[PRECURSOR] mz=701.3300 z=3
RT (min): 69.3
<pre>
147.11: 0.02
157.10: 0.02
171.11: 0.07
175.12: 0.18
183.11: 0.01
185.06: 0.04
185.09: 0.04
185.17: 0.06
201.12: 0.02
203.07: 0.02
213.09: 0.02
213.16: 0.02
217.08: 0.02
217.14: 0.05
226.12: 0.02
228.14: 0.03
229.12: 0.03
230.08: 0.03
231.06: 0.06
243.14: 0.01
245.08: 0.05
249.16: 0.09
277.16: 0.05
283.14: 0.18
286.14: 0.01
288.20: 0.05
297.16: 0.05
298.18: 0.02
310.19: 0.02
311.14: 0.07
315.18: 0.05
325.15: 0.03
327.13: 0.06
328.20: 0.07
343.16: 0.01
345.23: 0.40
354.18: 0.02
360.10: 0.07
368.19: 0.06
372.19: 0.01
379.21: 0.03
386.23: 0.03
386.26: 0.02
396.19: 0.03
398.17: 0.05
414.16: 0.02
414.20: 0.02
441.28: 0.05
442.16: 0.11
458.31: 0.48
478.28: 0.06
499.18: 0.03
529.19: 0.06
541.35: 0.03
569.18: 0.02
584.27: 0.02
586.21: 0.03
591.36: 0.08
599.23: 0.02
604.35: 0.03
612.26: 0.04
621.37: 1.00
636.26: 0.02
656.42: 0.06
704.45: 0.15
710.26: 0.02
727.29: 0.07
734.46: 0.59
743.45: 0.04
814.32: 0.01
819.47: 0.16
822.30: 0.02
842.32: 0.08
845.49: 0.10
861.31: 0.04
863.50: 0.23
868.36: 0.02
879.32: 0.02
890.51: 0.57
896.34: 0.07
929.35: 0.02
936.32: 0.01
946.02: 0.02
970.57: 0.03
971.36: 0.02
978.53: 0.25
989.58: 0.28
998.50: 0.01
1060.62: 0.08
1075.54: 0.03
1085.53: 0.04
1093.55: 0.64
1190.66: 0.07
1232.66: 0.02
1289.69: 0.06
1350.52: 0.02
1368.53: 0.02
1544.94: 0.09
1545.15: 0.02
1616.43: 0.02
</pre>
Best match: YFSPDNDGIDDELYIGLR
Probability correct: 0.99
Modified residues: none; Chemical formula: C94H136N22O33; Monoisotopic mass: 2100.9640 Da; Error: +2.0 ppm; Bonds covered: 12 of 17; Observed mass: 2100.968 Da; Order not fixed by the main ion series: Y1-F2, P4-G8
Ion assignments: 157.10 internal SP-28 | 171.11 internal GI | 175.12 y1 | 185.09 internal SP | 201.12 internal ID-28 | 203.07 internal DD-28 | 213.09 internal PD | 217.08 internal DE-28 | 229.12 internal ID | 230.08 internal DN | 231.06 internal DD | 243.14 internal EL | 245.08 internal DE | 249.16 internal LY-28 | 277.16 internal LY | 283.14 a2 | 286.14 internal DGI | 288.20 y2 | 311.14 b2 | 327.13 internal PDN | 328.20 y3-17 | 345.23 y3 | 360.10 internal DDE | 398.17 b3 | 414.16 internal SPDN | 441.28 y4-17 | 442.16 internal PDND | 458.31 y4 | 499.18 internal PDNDG | 604.35 y5-17 | 612.26 internal PDNDGI | 621.37 y5 | 734.46 y6 | 822.30 b7-17 | 845.49 y7-18 | 863.50 y7 | 879.32 b8-17 | 896.34 b8 | 978.53 y8 | 1075.54 y9-18 | 1093.55 y9 | 1350.52 b12-18 | 1368.53 b12
Probable co-eluting peptide: LVGYNLSPLLWK/2 at m/z 701.91, with 147.11 y1 | 213.16 b2 | 656.42 y5 | 743.45 y6 | 970.57 y8 | 1190.66 y10

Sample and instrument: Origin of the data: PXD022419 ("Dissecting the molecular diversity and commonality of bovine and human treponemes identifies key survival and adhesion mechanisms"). Recorded for this sample: organism: Treponema phagedenis; material: cell pellet. The digesting enzyme was trypsin. Note that the instrument was Q Exactive.